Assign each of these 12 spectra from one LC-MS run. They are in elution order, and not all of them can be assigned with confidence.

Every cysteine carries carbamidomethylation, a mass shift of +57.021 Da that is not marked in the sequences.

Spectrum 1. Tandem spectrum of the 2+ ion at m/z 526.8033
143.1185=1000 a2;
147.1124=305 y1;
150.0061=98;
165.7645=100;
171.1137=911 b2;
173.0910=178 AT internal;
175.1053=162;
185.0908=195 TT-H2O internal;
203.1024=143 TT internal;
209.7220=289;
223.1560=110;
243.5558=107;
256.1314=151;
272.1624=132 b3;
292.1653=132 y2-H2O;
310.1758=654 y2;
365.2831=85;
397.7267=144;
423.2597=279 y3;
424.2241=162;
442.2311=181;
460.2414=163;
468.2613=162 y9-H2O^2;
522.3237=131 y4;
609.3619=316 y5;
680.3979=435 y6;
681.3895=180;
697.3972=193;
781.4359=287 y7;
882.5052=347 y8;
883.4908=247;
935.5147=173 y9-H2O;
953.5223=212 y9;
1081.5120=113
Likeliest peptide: VATTASVIYK
Estimated probability: 99%
Other candidates: n/a
Bonds covered: 9 of 9

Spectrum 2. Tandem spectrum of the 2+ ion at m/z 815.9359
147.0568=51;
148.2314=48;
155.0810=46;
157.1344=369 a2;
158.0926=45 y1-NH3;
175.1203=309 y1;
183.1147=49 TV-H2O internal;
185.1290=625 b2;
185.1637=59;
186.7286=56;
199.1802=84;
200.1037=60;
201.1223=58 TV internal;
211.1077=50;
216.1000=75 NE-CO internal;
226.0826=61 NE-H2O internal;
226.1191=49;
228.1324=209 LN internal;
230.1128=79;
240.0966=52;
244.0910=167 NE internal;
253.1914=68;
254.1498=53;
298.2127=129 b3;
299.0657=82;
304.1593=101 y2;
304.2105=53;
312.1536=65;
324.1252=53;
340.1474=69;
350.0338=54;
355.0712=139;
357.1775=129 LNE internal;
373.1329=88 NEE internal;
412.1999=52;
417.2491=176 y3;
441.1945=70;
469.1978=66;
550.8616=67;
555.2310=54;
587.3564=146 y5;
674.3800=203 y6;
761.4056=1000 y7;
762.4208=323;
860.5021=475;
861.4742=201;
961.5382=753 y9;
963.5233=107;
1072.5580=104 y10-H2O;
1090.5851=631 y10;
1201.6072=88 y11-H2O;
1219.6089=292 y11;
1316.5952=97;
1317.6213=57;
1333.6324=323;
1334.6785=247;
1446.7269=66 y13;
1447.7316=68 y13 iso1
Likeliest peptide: ALLNEETVSSGIIER
Estimated probability: 99%
Other candidates: n/a
Bonds covered: 11 of 14

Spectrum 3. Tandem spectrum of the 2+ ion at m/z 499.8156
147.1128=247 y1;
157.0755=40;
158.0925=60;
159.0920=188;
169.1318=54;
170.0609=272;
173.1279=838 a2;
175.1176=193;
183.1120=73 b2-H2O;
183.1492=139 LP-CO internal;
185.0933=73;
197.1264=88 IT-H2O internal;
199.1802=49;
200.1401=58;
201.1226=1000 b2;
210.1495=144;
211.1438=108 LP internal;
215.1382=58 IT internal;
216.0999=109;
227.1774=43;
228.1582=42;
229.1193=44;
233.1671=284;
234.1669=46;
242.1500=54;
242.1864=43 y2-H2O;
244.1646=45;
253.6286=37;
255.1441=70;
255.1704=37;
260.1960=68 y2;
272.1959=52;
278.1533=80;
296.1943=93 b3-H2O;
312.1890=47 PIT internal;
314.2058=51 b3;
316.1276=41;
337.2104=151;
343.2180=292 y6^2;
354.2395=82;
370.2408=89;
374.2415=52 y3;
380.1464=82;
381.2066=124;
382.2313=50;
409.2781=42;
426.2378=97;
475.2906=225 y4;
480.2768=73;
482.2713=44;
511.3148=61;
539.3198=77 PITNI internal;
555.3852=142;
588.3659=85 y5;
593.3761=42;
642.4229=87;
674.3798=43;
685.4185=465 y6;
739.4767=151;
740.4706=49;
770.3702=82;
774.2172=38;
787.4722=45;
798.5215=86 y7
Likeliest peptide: SILPITNIK
Estimated probability: 99%
Other candidates: n/a
Bonds covered: 7 of 8

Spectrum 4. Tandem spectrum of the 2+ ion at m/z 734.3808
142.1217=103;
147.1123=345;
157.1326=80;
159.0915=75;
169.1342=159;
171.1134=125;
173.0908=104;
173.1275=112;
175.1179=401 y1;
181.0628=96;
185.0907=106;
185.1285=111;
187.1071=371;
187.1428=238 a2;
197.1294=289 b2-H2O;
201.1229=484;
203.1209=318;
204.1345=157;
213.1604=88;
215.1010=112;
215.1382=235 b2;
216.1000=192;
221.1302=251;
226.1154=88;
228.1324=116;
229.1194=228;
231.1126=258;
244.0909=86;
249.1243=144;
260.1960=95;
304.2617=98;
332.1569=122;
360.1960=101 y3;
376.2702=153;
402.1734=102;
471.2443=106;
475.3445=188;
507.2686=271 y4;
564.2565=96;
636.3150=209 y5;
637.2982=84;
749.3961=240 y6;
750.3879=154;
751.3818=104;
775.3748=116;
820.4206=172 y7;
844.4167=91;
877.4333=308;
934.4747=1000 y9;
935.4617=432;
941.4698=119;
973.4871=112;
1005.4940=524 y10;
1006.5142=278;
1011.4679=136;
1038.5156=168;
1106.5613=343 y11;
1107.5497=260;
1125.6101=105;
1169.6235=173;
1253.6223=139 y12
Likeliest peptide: LTFTAGGAIEFGQR
Estimated probability: 99%
Other candidates: n/a
Bonds covered: 10 of 13

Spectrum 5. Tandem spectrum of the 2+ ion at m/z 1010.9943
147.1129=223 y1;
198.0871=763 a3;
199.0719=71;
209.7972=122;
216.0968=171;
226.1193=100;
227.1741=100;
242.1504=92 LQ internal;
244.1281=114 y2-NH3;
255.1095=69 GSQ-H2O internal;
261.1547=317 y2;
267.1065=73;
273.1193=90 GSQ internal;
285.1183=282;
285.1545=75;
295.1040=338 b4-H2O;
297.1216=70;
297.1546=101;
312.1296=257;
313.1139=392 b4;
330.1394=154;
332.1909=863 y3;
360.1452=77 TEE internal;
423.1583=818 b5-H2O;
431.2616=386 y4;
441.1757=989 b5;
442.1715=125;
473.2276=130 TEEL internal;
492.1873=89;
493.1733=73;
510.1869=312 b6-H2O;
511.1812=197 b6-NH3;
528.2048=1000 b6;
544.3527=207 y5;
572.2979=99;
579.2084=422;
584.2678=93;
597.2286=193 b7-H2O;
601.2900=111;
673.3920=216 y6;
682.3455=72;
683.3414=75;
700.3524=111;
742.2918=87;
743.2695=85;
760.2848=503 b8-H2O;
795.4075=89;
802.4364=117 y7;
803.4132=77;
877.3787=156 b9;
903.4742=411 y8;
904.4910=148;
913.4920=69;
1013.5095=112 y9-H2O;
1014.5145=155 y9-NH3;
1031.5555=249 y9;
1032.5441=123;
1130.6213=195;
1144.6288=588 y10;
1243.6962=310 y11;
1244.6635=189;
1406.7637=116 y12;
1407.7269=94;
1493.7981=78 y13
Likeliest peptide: (-17.03)-QGGSQSSYVLQTEELVANK
Estimated probability: 99%
Other candidates: n/a
Bonds covered: 15 of 18

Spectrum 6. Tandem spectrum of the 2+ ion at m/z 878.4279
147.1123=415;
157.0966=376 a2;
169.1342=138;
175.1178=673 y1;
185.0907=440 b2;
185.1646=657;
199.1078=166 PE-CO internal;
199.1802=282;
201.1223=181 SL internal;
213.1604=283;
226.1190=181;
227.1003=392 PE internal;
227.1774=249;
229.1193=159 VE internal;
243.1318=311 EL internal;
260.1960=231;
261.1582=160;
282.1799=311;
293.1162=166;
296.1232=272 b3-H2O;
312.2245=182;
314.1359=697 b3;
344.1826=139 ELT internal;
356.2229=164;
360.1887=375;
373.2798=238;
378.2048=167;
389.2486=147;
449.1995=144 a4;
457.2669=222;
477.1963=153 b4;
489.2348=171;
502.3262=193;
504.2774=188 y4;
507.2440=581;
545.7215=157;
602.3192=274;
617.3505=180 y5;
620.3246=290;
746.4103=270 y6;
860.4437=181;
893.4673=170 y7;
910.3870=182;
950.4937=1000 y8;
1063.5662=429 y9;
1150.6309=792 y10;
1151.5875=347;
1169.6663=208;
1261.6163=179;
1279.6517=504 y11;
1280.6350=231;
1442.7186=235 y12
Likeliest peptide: SPEYESLGFELTVER
Estimated probability: 99%
Other candidates: n/a
Bonds covered: 11 of 14

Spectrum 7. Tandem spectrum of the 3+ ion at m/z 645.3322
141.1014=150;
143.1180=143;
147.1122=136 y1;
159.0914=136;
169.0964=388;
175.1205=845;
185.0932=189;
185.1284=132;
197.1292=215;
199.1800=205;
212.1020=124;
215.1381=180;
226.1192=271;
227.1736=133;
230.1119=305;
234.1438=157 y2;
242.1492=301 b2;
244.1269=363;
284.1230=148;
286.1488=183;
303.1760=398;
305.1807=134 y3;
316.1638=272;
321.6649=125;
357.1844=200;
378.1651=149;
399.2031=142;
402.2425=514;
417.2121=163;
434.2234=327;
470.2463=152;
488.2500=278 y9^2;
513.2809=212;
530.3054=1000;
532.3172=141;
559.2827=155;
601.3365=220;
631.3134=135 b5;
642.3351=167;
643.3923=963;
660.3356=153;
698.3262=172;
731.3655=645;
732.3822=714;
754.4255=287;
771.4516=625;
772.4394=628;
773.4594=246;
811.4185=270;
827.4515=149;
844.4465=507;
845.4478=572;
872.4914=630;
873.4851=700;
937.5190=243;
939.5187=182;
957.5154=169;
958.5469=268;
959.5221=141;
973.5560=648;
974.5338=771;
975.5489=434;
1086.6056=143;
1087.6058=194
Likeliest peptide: LQFNQLSQAELDELASK
Estimated probability: 90%
Other candidates: n/a
Bonds covered: 6 of 16

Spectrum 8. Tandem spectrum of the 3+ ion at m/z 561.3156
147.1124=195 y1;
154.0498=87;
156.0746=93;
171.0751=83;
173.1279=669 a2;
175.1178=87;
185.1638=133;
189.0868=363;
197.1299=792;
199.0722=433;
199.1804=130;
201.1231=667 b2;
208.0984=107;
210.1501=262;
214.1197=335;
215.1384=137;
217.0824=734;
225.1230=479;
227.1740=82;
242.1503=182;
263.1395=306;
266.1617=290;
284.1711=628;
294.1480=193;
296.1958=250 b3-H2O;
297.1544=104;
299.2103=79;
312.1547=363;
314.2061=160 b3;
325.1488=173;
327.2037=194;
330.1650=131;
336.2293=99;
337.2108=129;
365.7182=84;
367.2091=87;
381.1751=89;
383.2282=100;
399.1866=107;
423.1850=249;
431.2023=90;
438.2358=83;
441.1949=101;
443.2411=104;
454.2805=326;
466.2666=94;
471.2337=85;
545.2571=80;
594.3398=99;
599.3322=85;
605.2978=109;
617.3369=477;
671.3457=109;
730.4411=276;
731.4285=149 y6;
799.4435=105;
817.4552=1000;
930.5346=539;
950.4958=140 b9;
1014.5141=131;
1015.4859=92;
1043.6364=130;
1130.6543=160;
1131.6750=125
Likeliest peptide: LSLQDGHKAKKPACK via the M+1 peak
Estimated probability: 45%
Other candidates: AAAALPAWLSLQSRAR, 15%; another sequence or form, 40%

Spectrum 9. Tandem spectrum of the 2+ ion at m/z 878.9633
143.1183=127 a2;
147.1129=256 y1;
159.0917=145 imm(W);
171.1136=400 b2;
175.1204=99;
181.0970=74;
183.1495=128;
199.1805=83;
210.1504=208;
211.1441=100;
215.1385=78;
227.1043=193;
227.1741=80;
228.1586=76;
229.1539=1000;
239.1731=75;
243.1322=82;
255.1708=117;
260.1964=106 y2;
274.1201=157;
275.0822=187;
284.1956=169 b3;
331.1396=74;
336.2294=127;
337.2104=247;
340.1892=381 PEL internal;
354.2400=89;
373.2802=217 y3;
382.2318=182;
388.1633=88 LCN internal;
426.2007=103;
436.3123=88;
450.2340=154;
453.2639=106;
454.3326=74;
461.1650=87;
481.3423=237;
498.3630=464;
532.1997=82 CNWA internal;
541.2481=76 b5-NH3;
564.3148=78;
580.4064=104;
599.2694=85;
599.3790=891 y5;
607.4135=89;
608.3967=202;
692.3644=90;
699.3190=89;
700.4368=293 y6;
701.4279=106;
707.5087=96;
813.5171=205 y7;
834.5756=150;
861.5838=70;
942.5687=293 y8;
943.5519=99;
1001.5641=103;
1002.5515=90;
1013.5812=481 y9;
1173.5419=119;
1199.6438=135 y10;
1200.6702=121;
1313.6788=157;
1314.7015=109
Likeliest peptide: VALCNWAELTPELLK
Estimated probability: 90%
Other candidates: n/a
Bonds covered: 11 of 14

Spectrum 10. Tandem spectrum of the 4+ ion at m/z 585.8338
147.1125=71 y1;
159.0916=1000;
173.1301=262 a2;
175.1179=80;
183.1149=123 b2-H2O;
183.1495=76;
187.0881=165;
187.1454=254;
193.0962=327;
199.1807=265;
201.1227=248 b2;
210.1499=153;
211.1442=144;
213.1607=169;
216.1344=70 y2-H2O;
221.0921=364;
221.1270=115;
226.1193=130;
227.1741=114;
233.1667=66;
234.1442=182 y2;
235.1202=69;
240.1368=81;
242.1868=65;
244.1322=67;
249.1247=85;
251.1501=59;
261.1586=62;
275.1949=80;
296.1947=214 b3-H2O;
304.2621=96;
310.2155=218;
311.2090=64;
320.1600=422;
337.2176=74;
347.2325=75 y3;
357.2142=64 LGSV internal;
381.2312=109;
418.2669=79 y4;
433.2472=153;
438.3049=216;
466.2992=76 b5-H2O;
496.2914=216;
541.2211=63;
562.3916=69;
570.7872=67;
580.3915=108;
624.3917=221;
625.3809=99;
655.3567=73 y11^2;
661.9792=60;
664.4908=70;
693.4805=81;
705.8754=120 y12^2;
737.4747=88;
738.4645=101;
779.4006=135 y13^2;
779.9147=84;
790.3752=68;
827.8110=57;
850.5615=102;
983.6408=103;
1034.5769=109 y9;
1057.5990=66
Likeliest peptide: VTLLGSVIFTFQHTQHLAISK
Estimated probability: 90%
Other candidates: n/a
Bonds covered: 9 of 20

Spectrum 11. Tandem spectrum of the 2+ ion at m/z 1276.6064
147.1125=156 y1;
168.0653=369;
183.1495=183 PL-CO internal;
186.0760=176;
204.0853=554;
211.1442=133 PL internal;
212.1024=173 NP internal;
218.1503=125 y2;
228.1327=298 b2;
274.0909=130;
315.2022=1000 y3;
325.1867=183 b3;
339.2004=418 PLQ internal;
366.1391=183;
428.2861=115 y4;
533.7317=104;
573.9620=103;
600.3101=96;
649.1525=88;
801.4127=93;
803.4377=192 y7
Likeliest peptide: INPLQMEEEEFM(+15.99)EIM(+15.99)VEIPAK
Estimated probability: 50%
Other candidates: INPLQM(+15.99)EEEEFMEIM(+15.99)VEIPAK, 35%; another sequence or form, 15%

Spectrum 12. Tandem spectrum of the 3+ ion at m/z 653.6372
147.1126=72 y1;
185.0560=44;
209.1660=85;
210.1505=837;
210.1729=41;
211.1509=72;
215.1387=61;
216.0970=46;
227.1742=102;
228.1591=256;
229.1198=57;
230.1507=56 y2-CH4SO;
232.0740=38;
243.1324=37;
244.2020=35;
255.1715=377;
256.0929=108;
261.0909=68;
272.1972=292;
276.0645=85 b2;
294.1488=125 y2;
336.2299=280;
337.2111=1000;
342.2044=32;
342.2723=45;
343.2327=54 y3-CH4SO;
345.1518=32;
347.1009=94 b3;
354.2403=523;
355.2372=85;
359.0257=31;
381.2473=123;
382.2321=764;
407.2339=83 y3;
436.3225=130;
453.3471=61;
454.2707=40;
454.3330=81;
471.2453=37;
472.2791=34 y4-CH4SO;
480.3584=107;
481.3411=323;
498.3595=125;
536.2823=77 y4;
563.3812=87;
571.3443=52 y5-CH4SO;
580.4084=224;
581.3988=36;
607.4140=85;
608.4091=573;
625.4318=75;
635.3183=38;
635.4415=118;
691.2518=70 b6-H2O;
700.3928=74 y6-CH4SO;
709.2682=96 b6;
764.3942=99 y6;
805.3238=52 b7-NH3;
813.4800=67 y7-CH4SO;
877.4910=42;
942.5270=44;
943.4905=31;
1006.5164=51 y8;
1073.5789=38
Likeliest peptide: DCAFNTLMELEVELM(+15.99)K
Estimated probability: 90%
Other candidates: n/a
Bonds covered: 9 of 15

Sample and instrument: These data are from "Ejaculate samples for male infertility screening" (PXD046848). The sample derives from Homo sapiens. The sample: material: spermatozoa; clinical group: healthy normozoospermic fertile. Digestion protease: trypsin. The instrument was Q Exactive HF.